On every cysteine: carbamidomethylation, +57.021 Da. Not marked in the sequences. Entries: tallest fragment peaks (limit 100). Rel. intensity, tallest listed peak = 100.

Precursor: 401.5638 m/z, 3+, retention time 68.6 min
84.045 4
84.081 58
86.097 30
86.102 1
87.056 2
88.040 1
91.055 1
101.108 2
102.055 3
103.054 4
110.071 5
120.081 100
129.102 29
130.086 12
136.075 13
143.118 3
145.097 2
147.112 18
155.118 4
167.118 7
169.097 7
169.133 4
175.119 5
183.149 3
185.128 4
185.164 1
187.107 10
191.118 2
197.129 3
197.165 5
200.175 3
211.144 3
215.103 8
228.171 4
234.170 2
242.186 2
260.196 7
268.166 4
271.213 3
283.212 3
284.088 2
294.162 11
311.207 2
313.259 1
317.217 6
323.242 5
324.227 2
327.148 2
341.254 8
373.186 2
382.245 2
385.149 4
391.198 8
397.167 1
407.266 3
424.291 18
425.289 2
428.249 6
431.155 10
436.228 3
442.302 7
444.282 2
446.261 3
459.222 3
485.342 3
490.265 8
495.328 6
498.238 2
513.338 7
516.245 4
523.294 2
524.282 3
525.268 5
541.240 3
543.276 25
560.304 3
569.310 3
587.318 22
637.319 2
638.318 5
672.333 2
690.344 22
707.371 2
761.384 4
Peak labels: y1 +K at 147.112, y2 +L at 260.196, y3 +G at 317.217, y4 +E at 446.261, y5 +N[-17.0265] at 543.276, y6 +F at 690.344, y7 +A at 761.384, b2 +KV at 228.171, b3 +I at 341.254, b4 +T at 442.302, b5 +A at 513.338, y1-H2O at 129.102, y1-NH3 at 130.086, y2-H2O at 242.186, y4-H2O at 428.249, y5-H2O at 525.268, y6-H2O at 672.333, b2-NH3 at 211.144, b3-H2O at 323.242, b3-NH3 at 324.227, b4-H2O at 424.291, b5-H2O at 495.328, a1 at 101.108, a2 at 200.175, a3 at 313.259, a5 at 485.342, int. N[-17.0265]EG at 284.088, int. FN[-17.0265]EG at 431.155, immonium E-H2O at 84.045, immonium K-NH3 at 84.081, immonium L/I at 86.097, immonium E at 102.055, immonium F at 120.081
Match: KVITAFN[-17.0265]EGLK
Confidence in the match: moderate, 75%
Other possibilities: something unlisted (very low, 25%)
Precursor neutral mass: 1201.670 Da

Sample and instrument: Protease for the digest: trypsin. Acquired on Q Exactive Plus.